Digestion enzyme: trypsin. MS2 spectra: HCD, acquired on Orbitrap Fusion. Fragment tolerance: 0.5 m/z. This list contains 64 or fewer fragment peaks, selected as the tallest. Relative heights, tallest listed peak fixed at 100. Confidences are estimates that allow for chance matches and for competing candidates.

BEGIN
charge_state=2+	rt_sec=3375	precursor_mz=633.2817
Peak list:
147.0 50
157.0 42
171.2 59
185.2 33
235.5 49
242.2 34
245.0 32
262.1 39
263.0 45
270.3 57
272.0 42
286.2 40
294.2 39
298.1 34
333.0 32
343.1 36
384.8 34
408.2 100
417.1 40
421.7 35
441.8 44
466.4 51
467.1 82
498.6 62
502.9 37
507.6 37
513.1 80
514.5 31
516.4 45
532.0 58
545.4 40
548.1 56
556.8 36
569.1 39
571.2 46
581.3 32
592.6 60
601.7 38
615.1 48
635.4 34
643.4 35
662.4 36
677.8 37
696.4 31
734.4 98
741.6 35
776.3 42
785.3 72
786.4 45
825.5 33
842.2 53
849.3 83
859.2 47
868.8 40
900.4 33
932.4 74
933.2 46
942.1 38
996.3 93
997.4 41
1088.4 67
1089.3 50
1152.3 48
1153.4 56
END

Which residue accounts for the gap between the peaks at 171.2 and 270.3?
The gap equals 99.1 and corresponds to valine (V), which has a residue mass of 99.1.

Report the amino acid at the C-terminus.
Lysine (K).

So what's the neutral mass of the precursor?
Neutral mass = 2 × (m/z − 1.00728) = 1264.549 Da.

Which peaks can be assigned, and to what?
147.0 -> y1; 294.2 -> y2; 408.2 -> y3; 571.2 -> y4; 734.4 -> y5; 849.3 -> y6; 996.3 -> y7; 498.6 -> y7(2+); 1152.3 -> y9; 171.2 -> b2; 270.3 -> b3; 417.1 -> b4; 242.2 -> a3; 997.4 -> y7 isotope

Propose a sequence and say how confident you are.
LGVM[Oxidation]DYYNM[Oxidation]K
Estimated confidence: confident, 99%
Competing matches: none